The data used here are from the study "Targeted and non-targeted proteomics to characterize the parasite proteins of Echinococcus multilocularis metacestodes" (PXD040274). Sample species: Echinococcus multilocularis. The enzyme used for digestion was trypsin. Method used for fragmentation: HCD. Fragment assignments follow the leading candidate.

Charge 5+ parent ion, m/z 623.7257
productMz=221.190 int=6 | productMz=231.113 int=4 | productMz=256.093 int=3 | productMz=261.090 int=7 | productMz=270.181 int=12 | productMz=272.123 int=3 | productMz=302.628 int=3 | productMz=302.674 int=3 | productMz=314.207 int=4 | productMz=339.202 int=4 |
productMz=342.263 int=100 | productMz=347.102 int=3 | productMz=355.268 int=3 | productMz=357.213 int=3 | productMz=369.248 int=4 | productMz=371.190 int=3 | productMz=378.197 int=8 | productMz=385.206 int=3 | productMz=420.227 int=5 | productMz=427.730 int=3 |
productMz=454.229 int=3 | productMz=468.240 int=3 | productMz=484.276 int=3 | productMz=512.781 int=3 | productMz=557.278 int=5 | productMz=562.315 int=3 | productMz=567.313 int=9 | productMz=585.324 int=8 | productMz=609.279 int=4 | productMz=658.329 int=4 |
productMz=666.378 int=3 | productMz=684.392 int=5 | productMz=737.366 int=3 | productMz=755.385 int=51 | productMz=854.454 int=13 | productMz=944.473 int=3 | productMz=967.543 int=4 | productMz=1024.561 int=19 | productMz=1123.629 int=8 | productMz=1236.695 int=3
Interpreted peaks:
- 420.227: y3 +C(+57.02)LK
- 658.329: y5 +TH
- 755.385: y6 +P
- 378.197: y6++
- 854.454: y7 +V
- 427.730: y7++
- 967.543: y8 +I
- 484.276: y8++
- 1024.561: y9 +G
- 512.781: y9++
- 1123.629: y10 +V
- 562.315: y10++
- 314.207: b3 +TVL
- 585.324: b6 +DGV
- 684.392: b7 +V
- 944.473: b9 +ME
- 468.240: b5-H2O
- 567.313: b6-H2O
- 666.378: b7-H2O
- 261.090: int ME
- 270.181: int LVG
- 272.123: int DGV
- 347.102: int DC(+57.02)A
- 369.248: int VLVG
- 371.190: int ELQ
- 385.206: int VLDG
- 609.279: int PTHC(+57.02)L
Best hit: TVLDGVVMELQDC(+57.02)AFTVLVGIVPTHC(+57.02)LK 90%
Molecular formula: C138H228N34O41S3; Calculated monoisotopic mass: 3113.5963 Da; Precursor mass error: -1.4 ppm; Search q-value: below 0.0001; Protein: Malate dehydrogenase, cytoplasmic (EmuJ_000417100, A0A068Y451); Taxon: Echinococcus multilocularis; Precursor neutral mass: 3113.592 Da; Order not fixed by the main ion series: T1-L3, D4-V6, M8-E9, L10-L18, T24-H25, C26-K28